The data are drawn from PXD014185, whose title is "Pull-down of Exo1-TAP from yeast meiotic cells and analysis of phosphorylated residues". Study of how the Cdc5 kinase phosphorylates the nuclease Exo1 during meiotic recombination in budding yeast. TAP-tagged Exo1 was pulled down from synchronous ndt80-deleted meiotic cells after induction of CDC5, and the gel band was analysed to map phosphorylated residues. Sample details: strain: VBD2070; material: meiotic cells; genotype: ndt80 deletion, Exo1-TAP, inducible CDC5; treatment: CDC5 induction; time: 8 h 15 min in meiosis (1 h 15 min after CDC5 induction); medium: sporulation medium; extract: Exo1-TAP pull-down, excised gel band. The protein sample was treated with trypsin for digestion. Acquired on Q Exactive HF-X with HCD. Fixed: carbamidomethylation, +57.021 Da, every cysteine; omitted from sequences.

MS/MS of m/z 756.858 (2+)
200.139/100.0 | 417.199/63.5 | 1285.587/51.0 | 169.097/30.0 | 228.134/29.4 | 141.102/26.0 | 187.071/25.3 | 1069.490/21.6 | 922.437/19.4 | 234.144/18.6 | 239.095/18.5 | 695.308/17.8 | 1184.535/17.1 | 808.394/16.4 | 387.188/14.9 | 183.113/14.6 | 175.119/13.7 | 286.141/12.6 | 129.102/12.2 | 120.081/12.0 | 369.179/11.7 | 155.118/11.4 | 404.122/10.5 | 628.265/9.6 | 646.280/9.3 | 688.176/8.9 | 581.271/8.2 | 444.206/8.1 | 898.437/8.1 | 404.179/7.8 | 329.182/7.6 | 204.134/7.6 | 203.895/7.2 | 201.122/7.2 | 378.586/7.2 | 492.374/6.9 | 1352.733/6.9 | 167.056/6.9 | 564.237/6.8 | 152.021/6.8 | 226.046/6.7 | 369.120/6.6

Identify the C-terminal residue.
R (arginine).

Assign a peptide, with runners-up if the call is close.
NITDFNINNYER (prob. 0.99)

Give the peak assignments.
{"175.119": "y1", "581.271": "y4", "695.308": "y5", "808.394": "y6", "922.437": "y7", "1184.535": "y9", "1285.587": "y10", "228.134": "b2", "329.182": "b3", "444.206": "b4", "564.237": "y4-NH3", "200.139": "a2", "120.081": "immonium F"}

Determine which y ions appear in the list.
y1, y4, y5, y6, y7, y9 and y10.

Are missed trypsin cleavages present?
Zero missed sites.

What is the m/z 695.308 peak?
The identity of the m/z 695.308 peak is y5: the last 5 residues (NNYER), charge 1+.

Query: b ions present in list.
b2, b3 and b4.